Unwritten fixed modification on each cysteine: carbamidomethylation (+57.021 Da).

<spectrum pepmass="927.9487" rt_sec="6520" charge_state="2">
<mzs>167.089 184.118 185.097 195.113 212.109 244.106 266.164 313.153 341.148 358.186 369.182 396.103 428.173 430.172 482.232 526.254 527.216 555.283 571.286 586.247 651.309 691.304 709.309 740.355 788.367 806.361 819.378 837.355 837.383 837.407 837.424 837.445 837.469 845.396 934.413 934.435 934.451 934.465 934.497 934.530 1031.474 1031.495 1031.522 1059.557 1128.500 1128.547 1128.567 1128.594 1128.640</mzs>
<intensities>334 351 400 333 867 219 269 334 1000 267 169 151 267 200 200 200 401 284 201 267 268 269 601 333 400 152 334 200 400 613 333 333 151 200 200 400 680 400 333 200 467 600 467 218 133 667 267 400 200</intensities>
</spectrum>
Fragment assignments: 740.355 y6+, 837.407 y7+, 934.465 y8+, 1031.522 y9+, 1128.567 y10+, 819.378 y14-NH3++
Possible peptides:
1. ISPNEWPPPPPTEEHK	0.90
Chemical formula: C85H123N21O26; Precursor error: -6.4 ppm; Intensity explained: 14%; Source protein: Protein phosphatase CheZ (cheZ, O24976); Residues: 71-86; Taxon: Helicobacter pylori; Stretches of unproven order: I1-W6, P11-K16

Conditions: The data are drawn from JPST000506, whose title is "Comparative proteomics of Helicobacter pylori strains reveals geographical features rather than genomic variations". Recorded for this sample: organism: Helicobacter pylori. Enzyme: trypsin.